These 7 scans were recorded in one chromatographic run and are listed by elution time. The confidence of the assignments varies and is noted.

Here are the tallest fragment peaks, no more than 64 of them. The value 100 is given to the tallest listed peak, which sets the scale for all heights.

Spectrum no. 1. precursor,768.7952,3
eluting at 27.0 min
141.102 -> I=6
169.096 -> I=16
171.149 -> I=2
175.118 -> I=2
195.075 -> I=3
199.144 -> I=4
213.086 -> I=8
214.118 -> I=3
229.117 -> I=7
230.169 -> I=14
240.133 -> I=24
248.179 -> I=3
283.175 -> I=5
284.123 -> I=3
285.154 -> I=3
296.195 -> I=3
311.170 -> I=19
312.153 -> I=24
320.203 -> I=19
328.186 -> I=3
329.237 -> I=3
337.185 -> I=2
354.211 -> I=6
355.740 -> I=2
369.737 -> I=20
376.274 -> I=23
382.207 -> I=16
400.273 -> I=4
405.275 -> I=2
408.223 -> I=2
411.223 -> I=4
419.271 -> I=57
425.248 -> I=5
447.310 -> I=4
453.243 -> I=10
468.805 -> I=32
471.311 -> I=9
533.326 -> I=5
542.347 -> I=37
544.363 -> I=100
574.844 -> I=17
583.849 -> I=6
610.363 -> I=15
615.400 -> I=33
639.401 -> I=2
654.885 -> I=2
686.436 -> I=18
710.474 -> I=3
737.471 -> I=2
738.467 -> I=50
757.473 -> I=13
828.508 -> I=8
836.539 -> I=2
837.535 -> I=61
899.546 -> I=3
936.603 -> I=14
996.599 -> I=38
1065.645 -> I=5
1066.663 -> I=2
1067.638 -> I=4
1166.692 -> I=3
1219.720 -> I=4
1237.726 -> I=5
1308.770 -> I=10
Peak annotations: 376.274 [y1] | 447.310 [y2] | 544.363 [y3] | 615.400 [y4] | 686.436 [y5] | 757.473 [y6] | 828.508 [y7] | 899.546 [y8] | 996.599 [y9] | 1067.638 [y10] | 329.237 [b1] | 400.273 [b2] | 471.311 [b3] | 542.347 [b4] | 639.401 [b5] | 738.467 [b6] | 837.535 [b7] | 936.603 [b8] | 1065.645 [b9] | 1166.692 [b10] | 1237.726 [b11] | 1308.770 [b12] | 1219.720 [b11-H2O] | 710.474 [a6] | 141.102 [int(AP-CO)] | 169.096 [int(AP)] | 171.149 [int(VV-CO)] | 199.144 [int(VV)] | 214.118 [int(AAA)] | 229.117 [int(VE)] | 240.133 [int(AAP)] | 285.154 [int(AAAA)] | 296.195 [int(PVV)] | 311.170 [int(AAAP)] | 328.186 [int(VVE)] | 382.207 [int(PAAAA)] | 453.243 [int(PAAAAA)] | 230.169 [whole tag]
Interpretation: [TMT6plex]-VAAAPVVVETAAPAAAAAPAK[TMT6plex]
Conf.: very strong, 99%
Competing matches: none
PTMs: a TMT 6/10/11-plex tag on the N-terminus and a TMT 6/10/11-plex tag on K21 | Monoisotopic mass: 2303.3619 Da | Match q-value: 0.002

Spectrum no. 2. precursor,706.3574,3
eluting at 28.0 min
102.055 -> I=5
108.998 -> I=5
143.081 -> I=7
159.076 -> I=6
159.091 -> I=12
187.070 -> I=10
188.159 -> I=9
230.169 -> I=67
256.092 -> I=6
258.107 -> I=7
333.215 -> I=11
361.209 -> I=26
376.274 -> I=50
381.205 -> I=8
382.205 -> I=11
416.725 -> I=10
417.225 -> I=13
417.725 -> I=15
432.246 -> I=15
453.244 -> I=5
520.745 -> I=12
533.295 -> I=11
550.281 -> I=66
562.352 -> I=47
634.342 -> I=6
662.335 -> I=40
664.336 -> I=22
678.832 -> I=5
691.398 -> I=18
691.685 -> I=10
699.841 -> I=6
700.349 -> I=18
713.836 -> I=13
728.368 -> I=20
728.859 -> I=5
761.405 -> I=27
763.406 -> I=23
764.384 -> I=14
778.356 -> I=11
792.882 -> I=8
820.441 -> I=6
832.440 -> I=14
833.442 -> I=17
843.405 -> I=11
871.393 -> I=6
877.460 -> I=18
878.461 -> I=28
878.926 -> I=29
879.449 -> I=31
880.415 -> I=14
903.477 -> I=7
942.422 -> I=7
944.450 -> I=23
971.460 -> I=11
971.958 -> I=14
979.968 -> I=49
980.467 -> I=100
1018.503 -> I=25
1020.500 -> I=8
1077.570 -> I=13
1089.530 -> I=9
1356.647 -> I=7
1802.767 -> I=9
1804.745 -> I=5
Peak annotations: 376.274 [y1] | 562.352 [y2] | 691.398 [y3] | 820.441 [y4] | 877.460 [y5] | 1077.570 [y7] | 1356.647 [y10] | 678.832 [y10^2] | 728.368 [y11^2] | 792.882 [y12^2] | 843.405 [y13^2] | 878.926 [y14^2] | 361.209 [b1] | 432.246 [b2] | 533.295 [b3] | 662.335 [b4] | 761.405 [b5] | 832.440 [b6] | 903.477 [b7] | 333.215 [a1] | 634.342 [a4] | 700.349 [precursor-H2O^3] | 102.055 [immonium E] | 159.091 [immonium W] | 230.169 [whole tag]
Interpretation: [TMT6plex]-MATEVAADSLGEEWK[TMT6plex] with a sodium ion in place of a proton (+21.982 Da); the site is not settled
Conf.: strong, 90%
Competing matches: none

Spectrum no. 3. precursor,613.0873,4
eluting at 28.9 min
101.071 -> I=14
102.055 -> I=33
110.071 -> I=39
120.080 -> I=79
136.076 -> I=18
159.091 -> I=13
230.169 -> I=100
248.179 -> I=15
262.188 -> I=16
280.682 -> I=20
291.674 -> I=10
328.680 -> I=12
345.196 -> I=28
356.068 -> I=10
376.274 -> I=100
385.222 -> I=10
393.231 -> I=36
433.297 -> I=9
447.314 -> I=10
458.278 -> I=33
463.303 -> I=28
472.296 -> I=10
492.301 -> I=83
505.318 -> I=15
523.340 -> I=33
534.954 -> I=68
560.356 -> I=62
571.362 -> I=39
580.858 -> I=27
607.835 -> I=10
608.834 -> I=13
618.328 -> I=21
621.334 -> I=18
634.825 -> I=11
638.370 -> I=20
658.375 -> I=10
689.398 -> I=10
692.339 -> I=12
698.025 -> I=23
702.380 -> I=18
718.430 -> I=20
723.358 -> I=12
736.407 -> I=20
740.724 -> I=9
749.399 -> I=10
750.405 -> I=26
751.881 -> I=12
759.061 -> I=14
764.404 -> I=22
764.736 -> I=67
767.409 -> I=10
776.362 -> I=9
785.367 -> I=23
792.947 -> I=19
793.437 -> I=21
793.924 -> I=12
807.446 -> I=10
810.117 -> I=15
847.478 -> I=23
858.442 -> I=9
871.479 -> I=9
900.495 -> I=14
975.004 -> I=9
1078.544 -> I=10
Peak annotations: 376.274 [y1] | 463.303 [y2] | 560.356 [y3] | 280.682 [y3^2] | 618.328 [y8^2] | 534.954 [y12^3] | 702.380 [y16^3] | 345.196 [b1] | 458.278 [b2] | 571.362 [b3] | 718.430 [b4] | 847.478 [b5] | 607.835 [b9^2] | 749.399 [b11^2] | 764.404 [y11-H2O^2] | 608.834 [precursor-NH3^4] | 101.071 [immonium Q] | 102.055 [immonium E] | 120.080 [immonium F] | 159.091 [immonium W] | 230.169 [whole tag]
Interpretation: [TMT6plex]-DILFEGGPRPWIQEPSK[TMT6plex] with a sodium ion in place of a proton (+21.982 Da); the site is not settled
Conf.: strong, 90%
Competing matches: none

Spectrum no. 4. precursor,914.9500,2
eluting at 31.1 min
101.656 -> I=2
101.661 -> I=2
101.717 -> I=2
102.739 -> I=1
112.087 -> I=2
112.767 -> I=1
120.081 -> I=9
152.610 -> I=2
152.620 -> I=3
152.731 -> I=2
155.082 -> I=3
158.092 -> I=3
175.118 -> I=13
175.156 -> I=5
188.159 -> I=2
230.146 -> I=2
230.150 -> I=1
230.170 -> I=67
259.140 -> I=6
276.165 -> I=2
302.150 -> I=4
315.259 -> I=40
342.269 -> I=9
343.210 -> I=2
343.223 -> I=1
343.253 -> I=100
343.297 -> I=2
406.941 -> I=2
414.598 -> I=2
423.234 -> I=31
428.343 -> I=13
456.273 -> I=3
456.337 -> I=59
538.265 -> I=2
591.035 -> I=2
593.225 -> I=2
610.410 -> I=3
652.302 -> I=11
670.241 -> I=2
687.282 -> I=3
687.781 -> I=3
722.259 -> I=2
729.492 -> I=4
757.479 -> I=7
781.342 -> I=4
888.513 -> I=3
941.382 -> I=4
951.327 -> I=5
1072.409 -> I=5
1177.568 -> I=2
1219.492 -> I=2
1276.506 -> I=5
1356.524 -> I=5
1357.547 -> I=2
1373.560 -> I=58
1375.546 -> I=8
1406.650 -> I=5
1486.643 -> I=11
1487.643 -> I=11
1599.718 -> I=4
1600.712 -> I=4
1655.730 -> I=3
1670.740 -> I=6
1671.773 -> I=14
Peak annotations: 175.118 [y1] | 276.165 [y2] | 423.234 [y3] | 538.265 [y4] | 652.302 [y6] | 781.342 [y7] | 941.382 [y8] | 1072.409 [y9] | 1219.492 [y10] | 1276.506 [y11] | 1373.560 [y12] | 687.282 [y12^2] | 1486.643 [y13] | 343.253 [b1] | 456.337 [b2] | 610.410 [b4] | 757.479 [b5] | 888.513 [b6] | 1406.650 [b11] | 158.092 [y1-NH3] | 259.140 [y2-NH3] | 1356.524 [y12-NH3] | 315.259 [a1] | 428.343 [a2] | 155.082 [int(PG)] | 302.150 [int(PGF)] | 722.259 [int(PGFMC[Carbamidomethyl]Q[Deamidated])] | 112.087 [immonium R-NH3] | 120.081 [immonium F] | 230.170 [whole tag] | 687.781 [y12^2 iso1] | 1487.643 [y13 iso1]
Interpretation: [TMT6plex]-IIPGFMC[Carbamidomethyl]Q[Deamidated]GGDFTR
Conf.: very strong, 99%
Competing matches: none
PTMs: a TMT 6/10/11-plex tag on the N-terminus, carbamidomethylation on C7 and deamidation on Q8 | Monoisotopic mass: 1827.8851 Da | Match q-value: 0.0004

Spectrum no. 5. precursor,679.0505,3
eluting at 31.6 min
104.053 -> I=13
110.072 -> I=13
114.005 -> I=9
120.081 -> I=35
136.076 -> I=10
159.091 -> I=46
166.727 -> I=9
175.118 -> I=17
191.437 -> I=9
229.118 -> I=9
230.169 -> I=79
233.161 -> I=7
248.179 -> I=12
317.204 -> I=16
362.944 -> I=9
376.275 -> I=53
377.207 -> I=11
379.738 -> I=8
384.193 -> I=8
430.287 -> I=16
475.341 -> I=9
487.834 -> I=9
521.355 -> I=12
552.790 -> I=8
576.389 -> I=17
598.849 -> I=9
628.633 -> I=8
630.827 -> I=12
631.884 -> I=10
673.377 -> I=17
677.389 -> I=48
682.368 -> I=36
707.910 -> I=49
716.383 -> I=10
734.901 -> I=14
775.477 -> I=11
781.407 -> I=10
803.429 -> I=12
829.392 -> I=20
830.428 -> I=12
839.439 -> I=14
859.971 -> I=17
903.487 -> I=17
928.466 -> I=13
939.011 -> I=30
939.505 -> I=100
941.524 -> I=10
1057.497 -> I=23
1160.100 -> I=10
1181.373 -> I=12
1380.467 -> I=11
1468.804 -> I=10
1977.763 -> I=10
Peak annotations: none made
Interpretation: not identified

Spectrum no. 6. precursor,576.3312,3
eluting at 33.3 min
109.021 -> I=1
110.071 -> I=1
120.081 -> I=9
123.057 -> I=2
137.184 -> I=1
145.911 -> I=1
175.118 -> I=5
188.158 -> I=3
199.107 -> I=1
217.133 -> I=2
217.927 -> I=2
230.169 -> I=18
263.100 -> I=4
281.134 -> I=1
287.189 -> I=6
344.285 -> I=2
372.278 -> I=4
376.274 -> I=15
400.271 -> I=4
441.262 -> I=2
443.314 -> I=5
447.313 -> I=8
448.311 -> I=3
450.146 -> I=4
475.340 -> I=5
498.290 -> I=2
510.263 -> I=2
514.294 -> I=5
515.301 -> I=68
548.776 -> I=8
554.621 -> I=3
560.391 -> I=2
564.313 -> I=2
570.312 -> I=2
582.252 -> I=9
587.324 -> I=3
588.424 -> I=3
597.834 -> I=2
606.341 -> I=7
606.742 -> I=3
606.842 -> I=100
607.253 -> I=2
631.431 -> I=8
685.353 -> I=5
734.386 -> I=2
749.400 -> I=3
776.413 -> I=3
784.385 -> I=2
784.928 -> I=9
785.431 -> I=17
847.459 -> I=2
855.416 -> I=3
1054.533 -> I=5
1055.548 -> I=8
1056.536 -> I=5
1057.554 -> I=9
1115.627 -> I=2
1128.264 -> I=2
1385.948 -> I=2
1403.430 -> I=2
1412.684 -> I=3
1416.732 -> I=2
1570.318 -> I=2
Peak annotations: 376.274 [y1] | 447.313 [y2] | 560.391 [y3] | 631.431 [y4] | 441.262 [y6^2] | 1115.627 [y8] | 606.842 [y9^2] | 287.189 [b1] | 400.271 [b2] | 515.301 [b3] | 597.834 [y9-H2O^2] | 372.278 [a2] | 582.252 [int(PFSLD[Cation:Na])] | 120.081 [immonium F] | 230.169 [whole tag]
Interpretation: [TMT6plex]-GIDPFSLDALAK[TMT6plex] + a sodium ion in place of a proton (+21.982 Da) (site open)
Conf.: strong, 90%
Competing matches: none

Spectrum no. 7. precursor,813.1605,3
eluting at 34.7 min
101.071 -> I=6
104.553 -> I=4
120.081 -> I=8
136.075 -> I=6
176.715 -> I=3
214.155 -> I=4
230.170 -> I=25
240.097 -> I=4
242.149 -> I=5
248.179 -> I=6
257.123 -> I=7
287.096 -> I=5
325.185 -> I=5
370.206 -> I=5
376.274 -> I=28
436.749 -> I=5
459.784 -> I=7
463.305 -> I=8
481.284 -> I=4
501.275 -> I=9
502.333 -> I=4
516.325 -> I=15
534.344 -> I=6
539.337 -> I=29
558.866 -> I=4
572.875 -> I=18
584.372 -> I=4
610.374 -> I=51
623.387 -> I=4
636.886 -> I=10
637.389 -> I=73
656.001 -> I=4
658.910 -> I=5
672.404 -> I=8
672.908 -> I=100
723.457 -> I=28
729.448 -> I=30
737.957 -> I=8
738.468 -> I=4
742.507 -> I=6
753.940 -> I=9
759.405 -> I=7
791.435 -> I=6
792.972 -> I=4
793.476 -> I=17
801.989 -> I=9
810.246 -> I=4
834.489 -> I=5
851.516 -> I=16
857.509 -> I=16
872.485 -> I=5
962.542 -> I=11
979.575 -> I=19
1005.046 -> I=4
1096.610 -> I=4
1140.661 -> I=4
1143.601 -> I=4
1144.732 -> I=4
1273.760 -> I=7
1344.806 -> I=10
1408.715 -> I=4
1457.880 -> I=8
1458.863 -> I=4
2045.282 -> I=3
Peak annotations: 376.274 [y1] | 539.337 [y2] | 610.374 [y3] | 723.457 [y4] | 851.516 [y5] | 979.575 [y6] | 459.784 [b4^2] | 516.325 [b5^2] | 1144.732 [b6] | 572.875 [b6^2] | 1273.760 [b7] | 637.389 [b7^2] | 1344.806 [b8] | 672.908 [b8^2] | 1457.880 [b9] | 729.448 [b9^2] | 793.476 [b10^2] | 857.509 [b11^2] | 834.489 [y5-NH3] | 962.542 [y6-NH3] | 214.155 [int(IQ-CO)] | 242.149 [int(IQ)] | 257.123 [int(QQ)] | 370.206 [int(IQQ)] | 101.071 [immonium Q] | 136.075 [immonium Y] | 230.170 [whole tag]
Interpretation: [TMT6plex]-TK[TMT6plex]ETLLEAIQQIAYK[TMT6plex] as its M+1 isotope
Conf.: very strong, 99%
Competing matches: none
PTMs: a TMT 6/10/11-plex tag on the N-terminus, a TMT 6/10/11-plex tag on K2 and a TMT 6/10/11-plex tag on K15 | Monoisotopic mass: 2435.4608 Da | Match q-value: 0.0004

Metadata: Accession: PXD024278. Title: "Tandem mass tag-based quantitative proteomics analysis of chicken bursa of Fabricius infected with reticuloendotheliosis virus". The sample comes from Gallus gallus. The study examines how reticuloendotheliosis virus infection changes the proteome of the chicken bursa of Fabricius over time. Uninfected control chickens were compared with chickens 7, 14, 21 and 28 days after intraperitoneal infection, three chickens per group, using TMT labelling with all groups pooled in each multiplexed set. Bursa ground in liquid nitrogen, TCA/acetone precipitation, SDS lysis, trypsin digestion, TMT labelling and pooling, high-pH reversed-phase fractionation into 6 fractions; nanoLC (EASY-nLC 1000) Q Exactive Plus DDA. Recorded for this sample: strain: specific-pathogen-free chicken; material: bursa of Fabricius; fraction: 5. Proteins were cut into peptides with trypsin. The spectra come from Q Exactive Plus, and fragmentation was by HCD.